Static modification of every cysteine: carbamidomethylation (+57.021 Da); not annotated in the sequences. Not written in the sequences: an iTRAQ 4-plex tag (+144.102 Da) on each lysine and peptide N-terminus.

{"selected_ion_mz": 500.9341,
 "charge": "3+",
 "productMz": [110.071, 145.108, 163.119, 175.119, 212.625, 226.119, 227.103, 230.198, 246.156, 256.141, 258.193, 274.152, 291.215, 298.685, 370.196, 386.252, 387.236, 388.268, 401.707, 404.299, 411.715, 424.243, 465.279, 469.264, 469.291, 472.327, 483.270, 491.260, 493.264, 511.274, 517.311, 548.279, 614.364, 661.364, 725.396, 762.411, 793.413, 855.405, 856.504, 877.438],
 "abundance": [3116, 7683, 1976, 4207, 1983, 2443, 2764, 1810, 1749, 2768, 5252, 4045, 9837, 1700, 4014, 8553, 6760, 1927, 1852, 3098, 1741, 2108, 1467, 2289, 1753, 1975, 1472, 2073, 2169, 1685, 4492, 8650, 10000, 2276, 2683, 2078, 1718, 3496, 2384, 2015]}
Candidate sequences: {"AAHSIDTLGSASAR": "almost certain"}
Modified residues: only the fixed ones
Calculated monoisotopic mass: 1499.7814 Da
Bonds covered: 9 of 13
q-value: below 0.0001
Protein match: Acyl-CoA dehydrogenase family member 11 (Acad11, Q80XL6)
Position in protein: 690-703
Precursor neutral mass: 1499.780 Da
Order not shown by the fragments: A1-H3, S10-S12
Explained peaks: imm H = 110.071, whole tag = 145.108, y1 = 175.119, b3^2 = 212.625, y2 = 246.156, b4^2 = 256.141, b6^2 = 370.196, b7-H2O^2 = 411.715, b3 = 424.243, y5 = 491.260, b4-H2O = 493.264, b4 = 511.274, y6 = 548.279, y7 = 661.364, y8 = 762.411, y9 = 877.438

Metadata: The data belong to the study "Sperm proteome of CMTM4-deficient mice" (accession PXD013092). The biological material was derived from Mus musculus. Conditions of this sample: material: sperm; itraq mix: Cmtm4 knockout and wild type. The protease used was trypsin. Instrument of acquisition: Q Exactive.